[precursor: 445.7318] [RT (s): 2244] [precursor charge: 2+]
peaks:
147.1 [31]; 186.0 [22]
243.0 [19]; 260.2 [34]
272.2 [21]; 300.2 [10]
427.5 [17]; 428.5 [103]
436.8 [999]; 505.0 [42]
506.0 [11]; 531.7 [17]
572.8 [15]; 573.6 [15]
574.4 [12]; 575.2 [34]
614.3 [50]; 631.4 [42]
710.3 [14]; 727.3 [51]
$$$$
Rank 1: QMGQWLK
ID confidence: 99%
Lower-ranked matches: none
Formula: C40H63N11O10S
Calculated mass: 889.4480 Da
Cleavages seen: 1 of 6
Precursor neutral mass: 889.449 Da
Order not shown by the fragments: Q1-L6
Assigned peaks:
precursor-H2O^2+: 436.8
y3-H2O: 428.5
b6-NH3: 727.3
y1: 147.1
b3-NH3: 300.2

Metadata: The sample derives from Magallana gigas. Sample conditions: material: gill mitochondria. Proteins were proteolysed with trypsin. Fragmentation used: CID. Expect fragment mass errors of up to 0.5 m/z.